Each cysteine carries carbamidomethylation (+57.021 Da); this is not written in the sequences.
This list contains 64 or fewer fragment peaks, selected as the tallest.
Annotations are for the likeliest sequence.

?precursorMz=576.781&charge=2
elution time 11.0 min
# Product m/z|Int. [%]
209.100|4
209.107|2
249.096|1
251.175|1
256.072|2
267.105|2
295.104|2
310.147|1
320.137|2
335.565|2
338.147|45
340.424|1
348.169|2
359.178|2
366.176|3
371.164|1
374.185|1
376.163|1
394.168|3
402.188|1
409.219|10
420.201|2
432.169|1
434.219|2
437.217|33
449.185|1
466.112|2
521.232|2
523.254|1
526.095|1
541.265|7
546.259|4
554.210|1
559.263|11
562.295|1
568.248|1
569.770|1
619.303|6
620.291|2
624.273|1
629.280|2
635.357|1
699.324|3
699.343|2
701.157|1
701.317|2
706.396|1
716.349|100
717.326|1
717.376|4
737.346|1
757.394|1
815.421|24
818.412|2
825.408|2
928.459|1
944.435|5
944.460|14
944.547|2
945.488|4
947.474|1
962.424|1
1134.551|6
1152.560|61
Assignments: 449.185 [y3], 619.303 [y5], 310.147 [y5^2], 716.349 [y6], 815.421 [y7], 944.460 [y8], 541.265 [y9^2], 209.107 [b2], 338.147 [b3], 437.217 [b4], 818.412 [b8], 432.169 [y3-NH3], 699.324 [y6-NH3], 320.137 [b3-H2O], 409.219 [a4], 1152.560 [parent], 348.169 [int. HEV-H2O], 366.176 [int. HEV]
Best candidate: AHEVPVANCR (prob. 99%)
Modifications: only the fixed ones
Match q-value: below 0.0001
Protein match: Probable phosphoketolase (BAB2_0836, Q2YK44)
Location: 305-314
Species: Brucella abortus
Residues whose order the peaks leave open: V6-A7, C9-R10

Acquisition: The sample analysed here came from Brucella abortus. The study characterises Mpc, a lipid transport complex with homology to the Mla and Pqi systems, in Brucella abortus, looking at its roles in envelope stress tolerance, macrophage survival and outer membrane vesicle lipid composition. This proteomics dataset is a Strep-tag pull-down of MpcA from a strain carrying chromosomal MpcA-StrepTag, used to identify its interaction partners. Conditions of this sample: material: cell lysate; extract: Strep-tag affinity pull-down of MpcA (MagStrep XT beads). Peptides were produced with trypsin as the protease. The instrument was timsTOF Pro.